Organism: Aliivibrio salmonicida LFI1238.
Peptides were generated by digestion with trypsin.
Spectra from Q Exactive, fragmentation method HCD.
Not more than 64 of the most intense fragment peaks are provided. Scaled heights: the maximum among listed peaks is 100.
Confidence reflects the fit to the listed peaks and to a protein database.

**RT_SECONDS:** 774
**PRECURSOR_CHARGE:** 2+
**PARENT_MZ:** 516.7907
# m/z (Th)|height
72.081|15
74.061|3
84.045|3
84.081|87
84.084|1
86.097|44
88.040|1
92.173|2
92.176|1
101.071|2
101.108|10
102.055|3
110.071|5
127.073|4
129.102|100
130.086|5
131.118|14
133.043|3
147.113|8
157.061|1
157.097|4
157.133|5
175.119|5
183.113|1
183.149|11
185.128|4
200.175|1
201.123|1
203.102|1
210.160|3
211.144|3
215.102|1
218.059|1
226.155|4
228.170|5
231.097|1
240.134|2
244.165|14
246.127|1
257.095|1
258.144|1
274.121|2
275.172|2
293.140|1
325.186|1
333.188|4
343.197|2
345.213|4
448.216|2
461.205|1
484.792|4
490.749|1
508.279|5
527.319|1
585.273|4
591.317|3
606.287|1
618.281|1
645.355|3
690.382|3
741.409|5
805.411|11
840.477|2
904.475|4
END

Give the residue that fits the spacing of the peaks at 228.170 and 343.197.
Gap 115.027: aspartate (D), residue mass 115.027.

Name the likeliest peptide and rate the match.
KVDVVM(ox)TPK
Confidence in the match: secure
Alternative assignments: none in contention

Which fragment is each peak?
mz,ion
72.081,V immonium
74.061,T immonium
84.081,K-NH3 immonium
88.040,D immonium
101.108,a1
129.102,y1-H2O
130.086,y1-NH3
147.113,y1
200.175,a2
210.160,b2-H2O
211.144,b2-NH3
226.155,y2-H2O
228.170,b2
244.165,y2
325.186,b3-H2O
343.197,b3
345.213,y3
461.205,int(DVVM(ox))
484.792,prec-CH4SO(2+)
508.279,prec-NH3(2+)
527.319,y5-CH4SO
591.317,y5
690.382,y6
741.409,y7-CH4SO
805.411,y7
840.477,y8-CH4SO
904.475,y8

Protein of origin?
Inosine-5'-monophosphate dehydrogenase (guaB, B6EGZ5), residues 148 to 156.